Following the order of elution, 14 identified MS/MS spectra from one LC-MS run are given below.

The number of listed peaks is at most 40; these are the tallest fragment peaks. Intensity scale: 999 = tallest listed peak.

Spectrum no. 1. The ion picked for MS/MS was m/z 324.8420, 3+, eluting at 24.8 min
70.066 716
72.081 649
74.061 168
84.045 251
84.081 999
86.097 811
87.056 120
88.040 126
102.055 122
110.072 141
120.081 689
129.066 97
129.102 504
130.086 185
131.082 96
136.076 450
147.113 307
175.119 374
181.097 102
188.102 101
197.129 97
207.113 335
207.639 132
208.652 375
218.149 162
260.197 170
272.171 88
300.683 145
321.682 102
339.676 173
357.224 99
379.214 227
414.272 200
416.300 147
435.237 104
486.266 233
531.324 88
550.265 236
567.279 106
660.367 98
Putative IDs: {"NTPEDLRK": 0.99}
Matched intensity: 53%
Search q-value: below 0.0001
Measured neutral mass: 971.504 Da
Ion assignments: imm(K-NH3) 84.081 | imm(L/I) 86.097 | imm(P) 70.066 | y1-H2O 129.102 | y3 2+ 208.652 | y1 147.113 | imm(E-H2O) 84.045 | y6 2+ 379.214 | y1-NH3 130.086 | y1 2+ 74.061 | y3 416.300 | imm(D) 88.040 | imm(E) 102.055 | a1 87.056 | y5-H2O 2+ 321.682 | a2 188.102 | y5 660.367 | y4 531.324

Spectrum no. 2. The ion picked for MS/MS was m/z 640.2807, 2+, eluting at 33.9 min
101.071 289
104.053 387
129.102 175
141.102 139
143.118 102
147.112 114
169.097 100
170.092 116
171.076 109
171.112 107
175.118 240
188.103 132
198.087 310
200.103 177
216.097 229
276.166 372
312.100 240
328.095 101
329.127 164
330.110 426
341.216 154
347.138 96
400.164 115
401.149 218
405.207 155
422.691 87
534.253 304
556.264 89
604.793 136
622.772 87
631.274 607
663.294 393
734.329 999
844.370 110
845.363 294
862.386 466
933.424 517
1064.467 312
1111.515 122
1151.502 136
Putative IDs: {"QSMAQAEEETR": 0.99}
Matched intensity: 80%
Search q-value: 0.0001
Measured neutral mass: 1278.547 Da
Ion assignments: y6 734.329 | precursor-H2O 2+ 631.274 | y8 933.424 | y7 862.386 | b3-NH3 330.110 | y5 663.294 | imm(M) 104.053 | y2 276.166 | y9 1064.467 | b2-H2O 198.087 | y4 534.253 | y7-NH3 845.363 | a1 101.071 | y1 175.118 | b2 216.097 | b4-NH3 401.149 | internal AQ 200.103 | b3-H2O 329.127 | y3 405.207 | y10 1151.502 | a2 188.103 | b4-H2O 400.164 | y7-H2O 844.370 | b3 347.138 | y7-H2O 2+ 422.691

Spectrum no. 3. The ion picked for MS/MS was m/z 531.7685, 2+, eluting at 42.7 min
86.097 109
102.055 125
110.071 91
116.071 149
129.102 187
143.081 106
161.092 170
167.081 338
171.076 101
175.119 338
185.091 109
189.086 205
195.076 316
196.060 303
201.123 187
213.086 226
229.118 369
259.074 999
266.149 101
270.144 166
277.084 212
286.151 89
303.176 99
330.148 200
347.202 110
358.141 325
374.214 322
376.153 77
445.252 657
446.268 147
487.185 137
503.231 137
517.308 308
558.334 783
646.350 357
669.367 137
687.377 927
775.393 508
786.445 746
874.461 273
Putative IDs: {"EM[Oxidation]VELAAQR": 0.99}
Matched intensity: 62%
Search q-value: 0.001
Measured neutral mass: 1061.522 Da
Ion assignments: b2-H2O 259.074 | y6 687.377 | y5 558.334 | y7 786.445 | y4 445.252 | internal VE 229.118 | y1 175.119 | b3-H2O 358.141 | y3 374.214 | b2-CH4SO 213.086 | b2 277.084 | internal VE-CO 201.123 | b4-H2O 487.185 | y6-H2O 669.367 | a1 102.055 | imm(L/I) 86.097 | internal AA 143.081 | y2 303.176 | y2-NH3 286.151 | b3 376.153

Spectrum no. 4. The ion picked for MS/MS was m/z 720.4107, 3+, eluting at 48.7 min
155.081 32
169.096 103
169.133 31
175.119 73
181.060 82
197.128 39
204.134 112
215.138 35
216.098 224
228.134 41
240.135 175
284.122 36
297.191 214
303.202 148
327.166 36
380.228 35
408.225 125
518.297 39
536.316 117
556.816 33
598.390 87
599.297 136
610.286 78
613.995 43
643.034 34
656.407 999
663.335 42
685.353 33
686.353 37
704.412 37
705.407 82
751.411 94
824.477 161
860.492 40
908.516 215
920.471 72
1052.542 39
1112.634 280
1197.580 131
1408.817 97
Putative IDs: {"SQKPAPAAPAKPGTSTAPVVVGK": 0.90}
Matched intensity: 48%
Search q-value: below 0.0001
Measured neutral mass: 2158.210 Da
Ion assignments: y12 1112.634 | b2 216.098 | y20 2+ 908.516 | internal KPA 297.191 | internal APA 240.135 | y18 2+ 824.477 | y3 303.202 | internal PAPAA 408.225 | internal PAAPAK 536.316 | y2 204.134 | y15 1408.817 | b8 751.411 | y6 598.390 | b7-NH3 663.335 | b3-NH3 327.166 | y12 2+ 556.816

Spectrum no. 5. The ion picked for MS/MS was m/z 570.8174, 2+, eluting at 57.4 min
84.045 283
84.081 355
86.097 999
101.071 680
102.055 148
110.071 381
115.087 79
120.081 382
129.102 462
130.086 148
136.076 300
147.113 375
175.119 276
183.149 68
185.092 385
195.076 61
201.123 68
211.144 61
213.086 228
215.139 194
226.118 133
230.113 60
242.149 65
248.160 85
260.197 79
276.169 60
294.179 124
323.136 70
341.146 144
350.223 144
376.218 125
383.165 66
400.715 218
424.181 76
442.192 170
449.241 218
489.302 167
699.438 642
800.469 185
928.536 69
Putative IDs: {"DPQTPILQTK": 0.99}
Matched intensity: 69%
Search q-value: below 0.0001
Measured neutral mass: 1139.620 Da
Ion assignments: imm(L/I) 86.097 | imm(Q) 101.071 | y6 699.438 | y1-H2O 129.102 | a2 185.092 | y1 147.113 | imm(K-NH3) 84.081 | imm(Q-NH3) 84.045 | b2 213.086 | b4 442.192 | y4 489.302 | y1-NH3 130.086 | b3 341.146 | y6 2+ 350.223 | internal PQ 226.118 | y3 376.218 | y2 248.160 | b4-H2O 424.181 | b3-H2O 323.136 | y8 928.536 | internal PI-CO 183.149 | internal LQ 242.149 | b2-H2O 195.076 | internal PI 211.144 | internal QT 230.113

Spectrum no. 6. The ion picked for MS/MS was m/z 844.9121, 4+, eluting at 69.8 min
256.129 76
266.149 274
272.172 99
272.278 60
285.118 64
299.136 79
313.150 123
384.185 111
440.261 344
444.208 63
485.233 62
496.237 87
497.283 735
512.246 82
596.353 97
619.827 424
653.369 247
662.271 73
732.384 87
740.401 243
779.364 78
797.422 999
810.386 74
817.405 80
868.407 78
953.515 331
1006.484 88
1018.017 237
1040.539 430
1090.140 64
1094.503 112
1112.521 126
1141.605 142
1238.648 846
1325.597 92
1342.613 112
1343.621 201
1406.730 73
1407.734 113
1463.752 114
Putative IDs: {"ETPPAPTSGTTSGSAPASGATSGPAPTSGVGSGVGPAPR": 0.90}
Matched intensity: 84%
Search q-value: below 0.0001
Measured neutral mass: 3375.619 Da
Ion assignments: y9 797.422 | y14 1238.648 | y5 497.283 | y12 1040.539 | y14 2+ 619.827 | y4 440.261 | y11 953.515 | internal PPA 266.149 | y7 653.369 | y8 740.401 | y24 2+ 1018.017 | y13 1141.605 | internal GSAP 313.150 | y17 1463.752 | y16 isotope 1407.734 | b15 1342.613 | internal PASGA 384.185 | y2 272.172 | y6 596.353 | b5 496.237 | y17 2+ 732.384 | y19-H2O 2+ 817.405 | internal SAP 256.129 | y16 1406.730 | internal PTSGT 444.208 | internal PASGAT 485.233

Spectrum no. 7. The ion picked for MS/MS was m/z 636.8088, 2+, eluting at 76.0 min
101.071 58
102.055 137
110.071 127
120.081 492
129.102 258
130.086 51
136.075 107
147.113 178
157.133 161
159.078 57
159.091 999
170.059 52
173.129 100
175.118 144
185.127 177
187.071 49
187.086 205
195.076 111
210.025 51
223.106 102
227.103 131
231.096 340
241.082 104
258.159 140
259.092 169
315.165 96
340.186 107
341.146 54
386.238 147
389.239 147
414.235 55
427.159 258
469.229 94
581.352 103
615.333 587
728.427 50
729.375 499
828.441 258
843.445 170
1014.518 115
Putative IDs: {"EEWVNPELEK": 0.99}
Matched intensity: 62%
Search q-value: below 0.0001
Measured neutral mass: 1271.603 Da
Ion assignments: imm(W) 159.091 | y5 615.333 | y6 729.375 | a2 231.096 | y1-H2O 129.102 | y7 828.441 | b3-H2O 427.159 | y1 147.113 | b2 259.092 | y3 389.239 | a1 102.055 | internal PE 227.103 | y8 1014.518 | internal PEL 340.186 | b2-H2O 241.082 | internal PELE 469.229 | internal NPE 341.146 | y1-NH3 130.086

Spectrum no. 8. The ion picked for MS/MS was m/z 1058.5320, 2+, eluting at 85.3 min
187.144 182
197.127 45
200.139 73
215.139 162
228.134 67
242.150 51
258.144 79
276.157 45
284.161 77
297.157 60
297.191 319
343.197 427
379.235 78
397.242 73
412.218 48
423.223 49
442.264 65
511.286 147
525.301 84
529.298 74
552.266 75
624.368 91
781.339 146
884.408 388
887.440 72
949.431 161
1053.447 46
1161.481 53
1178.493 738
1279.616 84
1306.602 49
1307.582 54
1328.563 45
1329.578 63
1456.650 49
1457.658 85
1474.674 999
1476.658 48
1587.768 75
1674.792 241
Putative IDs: {"TLQVSLPAKPANDNDEFEK": 0.99}
Matched intensity: 79%
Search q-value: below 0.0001
Measured neutral mass: 2115.049 Da
Ion assignments: y13 1474.674 | y10 1178.493 | b3 343.197 | internal PAK 297.191 | y15 1674.792 | a2 187.144 | b2 215.139 | b5-H2O 511.286 | y6 781.339 | b6-H2O 624.368 | y13-NH3 1457.658 | y2-H2O 258.144 | y14 1587.768 | y4 552.266 | b5 529.298 | internal AK 200.139 | internal VSLP 397.242 | y16 2+ 887.440 | internal QV 228.134 | b4 442.264 | y10-NH3 1161.481 | internal LQ 242.150 | y13-H2O 1456.650 | y3 423.223 | y11 1306.602 | y2 276.157 | b2-H2O 197.127

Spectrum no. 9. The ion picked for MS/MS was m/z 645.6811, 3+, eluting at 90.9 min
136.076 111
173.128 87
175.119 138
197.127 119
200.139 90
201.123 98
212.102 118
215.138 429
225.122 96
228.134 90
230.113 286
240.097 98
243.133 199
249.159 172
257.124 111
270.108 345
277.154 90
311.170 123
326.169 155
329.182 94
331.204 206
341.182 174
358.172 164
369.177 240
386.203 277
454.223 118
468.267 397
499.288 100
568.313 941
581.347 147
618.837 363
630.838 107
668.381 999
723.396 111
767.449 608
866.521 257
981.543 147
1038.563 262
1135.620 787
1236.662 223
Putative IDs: {"ELTQQVTPGDVVSIHGVR": 0.99}
Matched intensity: 87%
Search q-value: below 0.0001
Measured neutral mass: 1934.021 Da
Ion assignments: y6 668.381 | y11 2+ 568.313 | y11 1135.620 | y7 767.449 | a2 215.138 | y4 468.267 | y12 2+ 618.837 | internal PGD 270.108 | internal TQ 230.113 | y10 1038.563 | y8 866.521 | internal PGDV 369.177 | y12 1236.662 | y3 331.204 | b2 243.133 | internal TQQ 358.172 | b3-H2O 326.169 | y5 581.347 | y9 981.543 | y1 175.119 | internal QVT-H2O 311.170 | b4-H2O 454.223 | internal TQ-H2O 212.102 | y14-H2O 2+ 723.396 | internal QQ 257.124 | internal VT 201.123 | b2-H2O 225.122 | internal QVT 329.182 | internal QV 228.134 | internal QV-CO 200.139 | internal VT-CO 173.128

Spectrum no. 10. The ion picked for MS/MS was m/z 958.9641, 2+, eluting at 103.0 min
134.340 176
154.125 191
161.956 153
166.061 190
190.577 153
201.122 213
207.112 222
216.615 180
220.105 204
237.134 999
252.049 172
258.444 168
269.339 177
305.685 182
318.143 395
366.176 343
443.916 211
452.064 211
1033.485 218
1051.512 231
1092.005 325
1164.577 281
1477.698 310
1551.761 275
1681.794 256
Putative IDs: {"VHEMGQALC[Carbamidomethyl]SVTQSLEK": 0.90}
Matched intensity: 36%
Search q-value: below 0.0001
Measured neutral mass: 1915.914 Da
Ion assignments: b2 237.134 | b3 366.176 | y10 1164.577 | y14 1551.761 | y9 1051.512 | y9-H2O 1033.485

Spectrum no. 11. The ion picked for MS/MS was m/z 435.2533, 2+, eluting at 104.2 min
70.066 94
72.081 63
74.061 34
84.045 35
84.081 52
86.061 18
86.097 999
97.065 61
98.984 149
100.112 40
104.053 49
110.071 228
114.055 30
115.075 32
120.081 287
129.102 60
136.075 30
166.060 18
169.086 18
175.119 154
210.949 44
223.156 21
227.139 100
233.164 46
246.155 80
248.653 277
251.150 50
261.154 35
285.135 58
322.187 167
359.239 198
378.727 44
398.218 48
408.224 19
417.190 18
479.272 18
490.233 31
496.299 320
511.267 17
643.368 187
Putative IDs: {"[Acetyl]-ALFHIAR": 0.99}
Matched intensity: 78%
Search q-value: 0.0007
Measured neutral mass: 868.492 Da
Ion assignments: imm(L/I) 86.097 | y4 496.299 | imm(F) 120.081 | y4 2+ 248.653 | imm(H) 110.071 | y3 359.239 | y5 643.368 | y5 2+ 322.187 | y1 175.119 | b2 227.139 | y2 246.155 | internal FH 285.135 | internal HI 251.150 | internal LFH 398.218 | y6 2+ 378.727 | b1 114.055 | internal HI-CO 223.156 | y4-NH3 479.272 | a1 86.061 | b4 511.267

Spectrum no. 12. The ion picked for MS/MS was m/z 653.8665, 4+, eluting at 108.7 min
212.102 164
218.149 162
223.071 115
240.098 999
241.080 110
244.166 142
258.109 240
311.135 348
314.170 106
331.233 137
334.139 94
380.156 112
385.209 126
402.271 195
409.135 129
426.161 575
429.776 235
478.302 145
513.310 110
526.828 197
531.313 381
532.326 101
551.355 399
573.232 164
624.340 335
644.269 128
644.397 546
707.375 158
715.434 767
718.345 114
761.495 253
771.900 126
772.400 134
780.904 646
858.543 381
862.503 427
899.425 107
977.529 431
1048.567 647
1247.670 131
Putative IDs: {"SGTTDKPRPPPLPSEPPPPLPPLPK": 0.90}
Matched intensity: 30%
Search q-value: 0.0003
Measured neutral mass: 2611.437 Da
Ion assignments: b15 2+ 780.904 | y5 551.355 | y8 858.543 | b12 2+ 624.340 | y7 761.495 | y8 2+ 429.776 | y10 2+ 526.828 | b14-H2O 2+ 707.375 | y9 2+ 478.302 | y2 244.166 | b15-H2O 2+ isotope 772.400 | b12 1247.670 | b15-H2O 2+ 771.900

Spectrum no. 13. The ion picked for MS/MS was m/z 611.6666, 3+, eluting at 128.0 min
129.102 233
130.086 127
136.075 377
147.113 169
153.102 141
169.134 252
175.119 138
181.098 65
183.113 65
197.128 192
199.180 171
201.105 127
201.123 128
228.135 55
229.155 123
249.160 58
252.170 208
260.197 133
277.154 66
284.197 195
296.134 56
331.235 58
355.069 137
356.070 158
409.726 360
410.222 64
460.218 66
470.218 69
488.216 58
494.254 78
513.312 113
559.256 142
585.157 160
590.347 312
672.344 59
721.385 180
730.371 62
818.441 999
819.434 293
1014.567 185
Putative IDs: {"ILDSFTAAPVPMSTAALK": 0.90}
Matched intensity: 59%
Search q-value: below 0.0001
Measured neutral mass: 1831.978 Da
Ion assignments: y8 818.441 | y8 2+ 409.726 | y6 590.347 | b8 819.434 | internal PV-CO 169.134 | y1-H2O 129.102 | internal PV 197.128 | y10 1014.567 | y7 721.385 | a2 199.180 | y1 147.113 | internal PMSTAA 559.256 | y2 260.197 | y1-NH3 130.086 | b7-H2O 730.371 | internal PMSTA 488.216 | y3 331.235

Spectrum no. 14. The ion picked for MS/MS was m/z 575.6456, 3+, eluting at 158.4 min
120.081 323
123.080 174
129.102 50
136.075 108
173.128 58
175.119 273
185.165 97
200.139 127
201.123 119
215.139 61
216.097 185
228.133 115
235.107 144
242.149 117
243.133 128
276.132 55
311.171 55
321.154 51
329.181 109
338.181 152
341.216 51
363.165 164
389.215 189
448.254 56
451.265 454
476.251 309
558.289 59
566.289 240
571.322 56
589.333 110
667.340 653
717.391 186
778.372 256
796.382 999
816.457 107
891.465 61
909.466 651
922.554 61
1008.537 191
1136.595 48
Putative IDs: {"ISQFLQVLETDLYR": 0.99}
Matched intensity: 91%
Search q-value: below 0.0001
Measured neutral mass: 1723.915 Da
Ion assignments: y6 796.382 | y5 667.340 | y7 909.466 | y3 451.265 | imm(F) 120.081 | b4 476.251 | y1 175.119 | y6-H2O 778.372 | y4 566.289 | y8 1008.537 | internal QFL 389.215 | b6 717.391 | internal SQ 216.097 | internal SQF 363.165 | y2 338.181 | internal LE 243.133 | internal QV-CO 200.139 | b2 201.123 | internal LQ 242.149 | internal QV 228.133 | b5 589.333 | b3 329.181 | imm(Y) 136.075 | b7 816.457 | internal LE-CO 215.139 | a2 173.128 | a4 448.254 | b5-H2O 571.322 | b3-H2O 311.171 | internal QF 276.132 | y2-NH3 321.154 | internal LQV 341.216 | y9 1136.595

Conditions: Organism(s): Mus musculus. Anti-Anks3 immunoprecipitation with Protein G magnetic beads; SDS-PAGE, 75 kDa band excised, in-gel reduction, alkylation and trypsin digestion; nanoACQUITY C18 nanoLC, Orbitrap HCD MS/MS, label-free quantitation, triplicate injections. Sample conditions: strain: Pkd1 flox/flox; Pax8rtTA; TetOCre; material: primary kidney cell culture; extract: anti-Anks3 immunoprecipitate, 75 kDa gel band. Protease: trypsin. Measurements were performed with Q Exactive Plus as the instrument.